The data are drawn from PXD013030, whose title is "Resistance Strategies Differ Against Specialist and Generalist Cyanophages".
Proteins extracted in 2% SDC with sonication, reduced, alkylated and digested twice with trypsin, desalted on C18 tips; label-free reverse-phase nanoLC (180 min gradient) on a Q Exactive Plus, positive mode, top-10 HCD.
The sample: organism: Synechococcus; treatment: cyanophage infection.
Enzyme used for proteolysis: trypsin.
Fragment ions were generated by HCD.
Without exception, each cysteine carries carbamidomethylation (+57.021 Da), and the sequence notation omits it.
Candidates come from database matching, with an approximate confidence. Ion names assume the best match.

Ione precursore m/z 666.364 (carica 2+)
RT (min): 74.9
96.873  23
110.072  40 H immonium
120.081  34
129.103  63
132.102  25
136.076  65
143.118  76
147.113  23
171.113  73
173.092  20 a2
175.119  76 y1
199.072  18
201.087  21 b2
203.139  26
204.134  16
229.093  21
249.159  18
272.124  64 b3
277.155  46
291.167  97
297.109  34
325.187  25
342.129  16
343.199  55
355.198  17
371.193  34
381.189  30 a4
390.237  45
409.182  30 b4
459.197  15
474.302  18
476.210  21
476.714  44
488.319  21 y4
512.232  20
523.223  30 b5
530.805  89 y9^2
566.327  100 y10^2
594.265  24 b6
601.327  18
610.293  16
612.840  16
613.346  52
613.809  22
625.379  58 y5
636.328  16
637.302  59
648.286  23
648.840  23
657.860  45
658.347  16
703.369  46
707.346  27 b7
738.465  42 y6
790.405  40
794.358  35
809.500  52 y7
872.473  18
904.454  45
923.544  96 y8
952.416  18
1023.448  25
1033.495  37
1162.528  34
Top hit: AEAHNAIHSLIR
Probability: 0.99
Could also be: none in contention
Modified residues: none
Intensity explained: 34%
Backbone bonds with an ion: 8 of 11
Observed mass: 1330.713 Da
Residues whose order the peaks leave open: A1-E2, S9-I11